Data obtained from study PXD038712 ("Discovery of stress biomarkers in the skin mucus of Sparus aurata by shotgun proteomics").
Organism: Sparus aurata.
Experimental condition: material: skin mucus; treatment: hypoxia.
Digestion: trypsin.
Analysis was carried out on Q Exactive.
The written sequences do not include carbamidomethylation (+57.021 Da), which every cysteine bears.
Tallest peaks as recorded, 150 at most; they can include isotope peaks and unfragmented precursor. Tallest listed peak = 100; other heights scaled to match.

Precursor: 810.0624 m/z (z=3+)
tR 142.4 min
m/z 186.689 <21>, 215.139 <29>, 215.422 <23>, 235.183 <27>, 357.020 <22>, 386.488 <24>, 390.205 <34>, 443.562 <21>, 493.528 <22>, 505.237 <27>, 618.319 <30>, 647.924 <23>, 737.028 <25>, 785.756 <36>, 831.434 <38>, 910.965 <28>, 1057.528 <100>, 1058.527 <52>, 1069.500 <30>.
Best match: DEALTEEIDIELPENVIDGSAR
ID confidence: weak, 60%
Peak identities:
| m/z | ion |
|---|---|
| 1057.528 | y10 |
| 1058.527 | y10 iso1 |
| 831.434 | y8 |
| 390.205 | y4 |
| 618.319 | y6 |
| 215.139 | int. LT |
| 505.237 | y5 |